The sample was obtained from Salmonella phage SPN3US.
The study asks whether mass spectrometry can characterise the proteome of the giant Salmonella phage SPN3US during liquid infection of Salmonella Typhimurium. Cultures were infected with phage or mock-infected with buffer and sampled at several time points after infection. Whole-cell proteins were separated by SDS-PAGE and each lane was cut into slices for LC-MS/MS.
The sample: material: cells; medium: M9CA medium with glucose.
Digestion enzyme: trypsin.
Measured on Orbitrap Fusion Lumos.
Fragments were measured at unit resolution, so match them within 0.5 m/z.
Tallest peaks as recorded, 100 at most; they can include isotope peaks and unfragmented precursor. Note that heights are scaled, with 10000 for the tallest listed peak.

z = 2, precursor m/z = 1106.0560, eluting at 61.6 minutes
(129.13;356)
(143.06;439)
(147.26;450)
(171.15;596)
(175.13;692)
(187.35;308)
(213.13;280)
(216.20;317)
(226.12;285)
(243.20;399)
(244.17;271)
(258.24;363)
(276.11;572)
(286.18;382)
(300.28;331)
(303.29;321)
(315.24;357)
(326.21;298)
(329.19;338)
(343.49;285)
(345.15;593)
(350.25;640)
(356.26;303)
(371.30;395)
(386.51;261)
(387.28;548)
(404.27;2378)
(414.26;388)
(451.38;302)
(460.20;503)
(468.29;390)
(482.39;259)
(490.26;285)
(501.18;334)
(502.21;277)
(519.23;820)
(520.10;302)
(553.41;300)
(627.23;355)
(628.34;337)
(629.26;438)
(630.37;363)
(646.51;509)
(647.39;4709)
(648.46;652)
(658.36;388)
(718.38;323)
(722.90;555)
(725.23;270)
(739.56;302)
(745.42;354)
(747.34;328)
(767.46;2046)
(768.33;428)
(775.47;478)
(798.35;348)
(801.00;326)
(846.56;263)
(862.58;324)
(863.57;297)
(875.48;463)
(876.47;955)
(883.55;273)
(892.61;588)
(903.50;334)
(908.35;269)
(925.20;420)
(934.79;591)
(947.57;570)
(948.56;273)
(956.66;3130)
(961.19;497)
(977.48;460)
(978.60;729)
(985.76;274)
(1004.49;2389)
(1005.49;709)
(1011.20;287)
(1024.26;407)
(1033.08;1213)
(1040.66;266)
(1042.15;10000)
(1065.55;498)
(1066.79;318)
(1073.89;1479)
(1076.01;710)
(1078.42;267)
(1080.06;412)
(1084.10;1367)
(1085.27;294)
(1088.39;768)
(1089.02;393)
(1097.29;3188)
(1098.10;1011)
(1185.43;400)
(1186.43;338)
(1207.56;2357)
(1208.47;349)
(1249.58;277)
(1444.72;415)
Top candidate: GLETPLRPPMDELDNETRK (0.99)
PTMs: none
Monoisotopic mass: 2210.1001 Da
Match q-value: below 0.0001
Measured neutral mass: 2210.097 Da
Identified fragments:
647.39 y5
1097.29 precursor-H2O^2+
956.66 y16^2+
1004.49 y8
404.27 y3
1207.56 b11
767.46 b7
1033.08 b18^2+
1005.49 y8 iso1
648.46 y5 iso1
171.15 b2
722.90 y12^2+
387.28 y3-NH3
875.48 y7
147.26 y1
143.06 a2
768.33 b7 iso1
1444.72 y12
286.18 y2-NH3
129.13 y1-H2O
745.42 y6-NH3
1208.47 b11 iso1
300.28 b3
303.29 y2
846.56 b8-H2O